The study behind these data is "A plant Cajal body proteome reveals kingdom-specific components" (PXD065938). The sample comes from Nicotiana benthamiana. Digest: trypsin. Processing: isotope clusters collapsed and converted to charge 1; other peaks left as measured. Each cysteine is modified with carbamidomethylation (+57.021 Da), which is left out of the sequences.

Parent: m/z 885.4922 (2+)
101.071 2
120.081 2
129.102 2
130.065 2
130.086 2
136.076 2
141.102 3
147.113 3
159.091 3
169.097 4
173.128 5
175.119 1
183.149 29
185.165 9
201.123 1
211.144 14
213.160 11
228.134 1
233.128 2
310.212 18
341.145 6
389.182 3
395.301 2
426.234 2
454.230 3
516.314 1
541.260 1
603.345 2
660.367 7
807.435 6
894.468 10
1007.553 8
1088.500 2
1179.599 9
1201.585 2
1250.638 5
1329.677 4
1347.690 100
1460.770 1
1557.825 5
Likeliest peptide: VLPIPAGDLSFGSGAQLK
ID confidence: 0.99
PTMs: none | Mass error: -1.4 ppm | Intensity explained: 92% | Bond coverage: 12 of 17 | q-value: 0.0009 | Order not shown by the fragments: V1-L2, G7-D8, G14-L17
Fragment annotation:
101.071 2 imm(Q)
120.081 2 imm(F)
129.102 2 y1-18
130.065 2 n/a
130.086 2 y1-17
136.076 2 n/a
141.102 3 int. PA-28
147.113 3 y1
159.091 3 n/a
169.097 4 int. PA
173.128 5 int. LS-28
175.119 1 n/a
183.149 29 int. LP-28
185.165 9 a2
201.123 1 int. LS
211.144 14 int. LP
213.160 11 b2
228.134 1 n/a
233.128 2 n/a
310.212 18 b3
341.145 6 int. PAGD
389.182 3 n/a
395.301 2 n/a
426.234 2 n/a
454.230 3 int. PAGDL
516.314 1 y5
541.260 1 int. PAGDLS
603.345 2 y6
660.367 7 y7
807.435 6 y8
894.468 10 y9
1007.553 8 y10
1088.500 2 n/a
1179.599 9 y12
1201.585 2 n/a
1250.638 5 y13
1329.677 4 y14-18
1347.690 100 y14
1460.770 1 y15
1557.825 5 y16